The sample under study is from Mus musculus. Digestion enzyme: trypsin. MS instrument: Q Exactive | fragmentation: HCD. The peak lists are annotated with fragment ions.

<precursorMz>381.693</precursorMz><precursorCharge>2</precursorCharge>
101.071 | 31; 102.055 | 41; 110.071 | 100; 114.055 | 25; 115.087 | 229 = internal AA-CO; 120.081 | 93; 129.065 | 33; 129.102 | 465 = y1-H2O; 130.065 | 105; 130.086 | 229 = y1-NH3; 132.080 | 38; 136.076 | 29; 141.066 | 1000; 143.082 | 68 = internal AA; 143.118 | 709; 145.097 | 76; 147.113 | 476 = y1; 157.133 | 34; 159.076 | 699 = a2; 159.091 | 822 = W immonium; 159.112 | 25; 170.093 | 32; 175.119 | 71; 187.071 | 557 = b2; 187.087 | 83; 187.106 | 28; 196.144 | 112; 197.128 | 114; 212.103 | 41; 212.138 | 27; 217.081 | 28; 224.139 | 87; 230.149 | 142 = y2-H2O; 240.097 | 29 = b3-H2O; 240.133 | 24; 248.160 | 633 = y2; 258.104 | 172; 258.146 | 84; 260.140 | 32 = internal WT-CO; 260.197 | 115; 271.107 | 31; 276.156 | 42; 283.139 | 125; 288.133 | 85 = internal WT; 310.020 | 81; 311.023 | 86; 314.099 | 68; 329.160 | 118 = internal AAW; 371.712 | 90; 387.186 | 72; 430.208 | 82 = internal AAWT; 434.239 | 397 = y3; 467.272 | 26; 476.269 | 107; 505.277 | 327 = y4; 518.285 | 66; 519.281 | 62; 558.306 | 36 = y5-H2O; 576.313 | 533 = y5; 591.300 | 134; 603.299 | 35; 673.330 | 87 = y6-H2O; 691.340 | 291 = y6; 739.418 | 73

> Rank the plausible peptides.
ADAAWTK
Probability: 99%
Next best: none in contention